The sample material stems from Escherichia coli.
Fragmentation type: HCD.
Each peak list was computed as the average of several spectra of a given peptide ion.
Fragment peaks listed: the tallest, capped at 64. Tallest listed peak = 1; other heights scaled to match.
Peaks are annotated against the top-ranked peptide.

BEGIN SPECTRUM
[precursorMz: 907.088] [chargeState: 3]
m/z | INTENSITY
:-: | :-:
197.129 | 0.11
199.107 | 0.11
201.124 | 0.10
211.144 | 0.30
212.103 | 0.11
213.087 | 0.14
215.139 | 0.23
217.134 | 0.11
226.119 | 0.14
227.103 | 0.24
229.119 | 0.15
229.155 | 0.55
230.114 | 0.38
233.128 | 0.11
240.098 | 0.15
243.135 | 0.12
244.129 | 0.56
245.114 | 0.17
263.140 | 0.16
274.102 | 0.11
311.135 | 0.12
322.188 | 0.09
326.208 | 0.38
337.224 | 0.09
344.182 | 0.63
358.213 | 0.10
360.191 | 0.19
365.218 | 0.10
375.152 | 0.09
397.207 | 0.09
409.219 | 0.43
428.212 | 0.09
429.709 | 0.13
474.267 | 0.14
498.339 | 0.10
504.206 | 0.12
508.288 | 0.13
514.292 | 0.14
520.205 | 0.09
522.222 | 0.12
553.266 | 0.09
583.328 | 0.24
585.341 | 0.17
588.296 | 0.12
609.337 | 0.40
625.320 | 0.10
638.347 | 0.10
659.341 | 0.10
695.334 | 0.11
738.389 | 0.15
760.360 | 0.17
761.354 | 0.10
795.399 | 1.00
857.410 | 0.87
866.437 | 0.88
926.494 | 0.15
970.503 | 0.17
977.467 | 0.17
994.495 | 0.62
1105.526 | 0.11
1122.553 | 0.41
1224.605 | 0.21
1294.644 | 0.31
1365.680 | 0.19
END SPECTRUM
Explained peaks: 322.188 -> y2 +FR | 409.219 -> y3 +S | 508.288 -> y4 +V | 609.337 -> y5 +T | 795.399 -> y7 +GE | 866.437 -> y8 +A | 994.495 -> y9 +Q | 1122.553 -> y10 +Q | 1294.644 -> y12 +AT | 1365.680 -> y13 +A | 274.102 -> b3 +SGE | 375.152 -> b4 +T | 522.222 -> b5 +F | 977.467 -> y9-NH3 | 1105.526 -> y10-NH3 | 553.266 -> y10-NH3^2 | 504.206 -> b5-H2O | 226.119 -> int. AAT-H2O | 244.129 -> int. AAT
Match: SGETFW[Trioxidation]DLLEQAATQQAGETVSFR, 99%
PTMs: trioxidation on W6; Molecular formula: C117H175N31O44; Calculated monoisotopic mass: 2718.2409 Da; Intensity explained: 42%; Protein match: Iron-sulfur cluster assembly protein CyaY (cyaY, P27838); Taxon: Escherichia coli